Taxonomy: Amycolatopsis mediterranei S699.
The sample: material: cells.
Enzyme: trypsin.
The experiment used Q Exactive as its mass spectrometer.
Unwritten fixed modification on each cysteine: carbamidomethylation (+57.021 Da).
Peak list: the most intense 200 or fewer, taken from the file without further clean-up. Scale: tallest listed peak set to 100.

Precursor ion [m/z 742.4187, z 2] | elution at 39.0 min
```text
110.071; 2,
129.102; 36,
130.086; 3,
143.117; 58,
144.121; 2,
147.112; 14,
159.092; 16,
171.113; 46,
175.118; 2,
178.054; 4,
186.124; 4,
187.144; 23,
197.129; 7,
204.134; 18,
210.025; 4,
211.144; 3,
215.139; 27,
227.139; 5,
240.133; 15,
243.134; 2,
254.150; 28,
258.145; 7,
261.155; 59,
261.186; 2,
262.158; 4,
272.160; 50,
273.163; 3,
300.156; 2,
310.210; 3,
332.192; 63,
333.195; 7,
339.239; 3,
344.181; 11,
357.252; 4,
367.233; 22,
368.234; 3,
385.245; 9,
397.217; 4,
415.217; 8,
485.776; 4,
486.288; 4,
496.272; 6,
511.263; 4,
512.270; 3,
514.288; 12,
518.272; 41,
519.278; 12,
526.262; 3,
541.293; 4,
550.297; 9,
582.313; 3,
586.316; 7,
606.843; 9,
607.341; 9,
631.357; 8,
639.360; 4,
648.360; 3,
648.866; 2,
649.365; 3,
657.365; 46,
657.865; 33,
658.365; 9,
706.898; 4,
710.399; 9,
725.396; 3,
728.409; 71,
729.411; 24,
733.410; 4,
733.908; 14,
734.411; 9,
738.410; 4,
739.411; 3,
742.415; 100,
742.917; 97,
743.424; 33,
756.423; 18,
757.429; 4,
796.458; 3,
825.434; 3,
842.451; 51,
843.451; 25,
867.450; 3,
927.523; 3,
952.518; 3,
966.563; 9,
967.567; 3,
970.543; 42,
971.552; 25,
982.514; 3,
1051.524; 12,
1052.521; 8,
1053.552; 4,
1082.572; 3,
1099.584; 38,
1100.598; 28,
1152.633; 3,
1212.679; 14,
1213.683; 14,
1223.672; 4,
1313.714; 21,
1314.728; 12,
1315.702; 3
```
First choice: AVTLEKNPLWAGGK [secure]
Modified residues: none
Theoretical neutral mass: 1482.8195 Da
Precursor error: +2.3 ppm
Intensity explained: 91%
Cleavages seen: 13 of 13
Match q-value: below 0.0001
From protein: Dipeptide/oligopeptide ABC transporter periplasmic protein (RAM_41245, A0A9R0P5V1)
Annotated peaks:
y1-H2O+	129.102
y1-NH3+	130.086
a2+	143.117
a2+ iso1	144.121
y1+	147.112
Imm-W	159.092
b2+	171.113
y2-H2O+	186.124
internal TL-CO	187.144
internal TL-H2O	197.129
y2+	204.134
internal PL	211.144
internal TL	215.139
internal EK-H2O	240.133
internal LE	243.134
b3-H2O+	254.150
internal EK	258.145
y3+	261.155
y3+ iso1	262.158
b3+	272.160
b3+ iso1	273.163
y4+	332.192
y4+ iso1	333.195
internal TLE	344.181
a4+	357.252
b4-H2O+	367.233
b4-H2O+ iso1	368.234
b4+	385.245
y9++	485.776
a5+	486.288
b5-H2O+	496.272
internal NPLW	511.263
b5+	514.288
y5+	518.272
y5+ iso1	519.278
y10-H2O++	541.293
y10++	550.297
y11++	606.843
y11++ iso1	607.341
y6+	631.357
y12-H2O++	648.360
y12-H2O++ iso1	648.866
y12-H2O++ iso2	649.365
y12++	657.365
y12++ iso1	657.865
y12++ iso2	658.365
y13++	706.898
y7+	728.409
y7+ iso1	729.411
p-H2O++	733.410
p-NH3++	733.908
p-NH3++ iso1	734.411
b7-H2O+	738.410
b7-H2O+ iso1	739.411
p++	742.415
p++ iso1	742.917
p++ iso2	743.424
b7+	756.423
b7+ iso1	757.429
y8-NH3+	825.434
y8+	842.451
y8+ iso1	843.451
b9+	966.563
b9+ iso1	967.567
y9+	970.543
y9+ iso1	971.552
y10-NH3+	1082.572
y10+	1099.584
b10+	1152.633
y11+	1212.679
y11+ iso1	1213.683
b11+	1223.672
y12+	1313.714
y12+ iso1	1314.728